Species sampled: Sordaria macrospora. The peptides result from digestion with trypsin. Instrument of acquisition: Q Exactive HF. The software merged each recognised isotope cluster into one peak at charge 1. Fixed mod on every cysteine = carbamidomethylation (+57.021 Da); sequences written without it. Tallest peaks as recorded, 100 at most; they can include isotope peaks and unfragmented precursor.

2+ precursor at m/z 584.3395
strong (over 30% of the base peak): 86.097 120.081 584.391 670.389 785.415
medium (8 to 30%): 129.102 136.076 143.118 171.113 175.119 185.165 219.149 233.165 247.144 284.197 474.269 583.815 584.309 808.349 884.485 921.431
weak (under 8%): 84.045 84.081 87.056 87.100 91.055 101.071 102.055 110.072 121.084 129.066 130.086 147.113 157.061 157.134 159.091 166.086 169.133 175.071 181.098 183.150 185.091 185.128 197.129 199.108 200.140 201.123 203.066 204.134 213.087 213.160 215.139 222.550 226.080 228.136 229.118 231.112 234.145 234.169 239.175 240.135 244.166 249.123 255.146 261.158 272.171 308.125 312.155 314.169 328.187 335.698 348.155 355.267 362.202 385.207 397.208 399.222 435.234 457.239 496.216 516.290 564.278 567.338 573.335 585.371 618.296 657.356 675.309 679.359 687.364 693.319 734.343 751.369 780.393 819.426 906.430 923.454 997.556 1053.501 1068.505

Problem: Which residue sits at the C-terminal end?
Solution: Arginine [R].

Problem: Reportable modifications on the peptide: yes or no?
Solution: No, none to report.

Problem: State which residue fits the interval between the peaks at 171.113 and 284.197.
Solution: Gap 113.084: leucine or isoleucine (L/I), residue mass 113.084.

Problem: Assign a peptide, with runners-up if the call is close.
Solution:
- VAIVDPVPTTR, probability 99%

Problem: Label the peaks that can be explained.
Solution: L/I immonium 86.10 | L/I immonium isotope 87.10 | a2 143.12 | internal-AI-CO 157.13 | internal-PV-CO 169.13 | b2 171.11 | y1 175.12 | internal-PT-H2O 181.10 | internal-DP-CO 185.09 | internal-AI 185.13 | internal-IV-CO 185.17 | internal-PV 197.13 | internal-PT 199.11 | internal-DP 213.09 | internal-IV 213.16 | b3 284.20 | internal-VDP 312.16 | internal-IVD 328.19 | y6^2+ 335.70 | internal-AIVD 399.22 | y4-NH3 457.24 | y4 474.27 | y5 573.34 | y6 670.39 | y7 785.42 | y8 884.49

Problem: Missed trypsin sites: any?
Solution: Zero.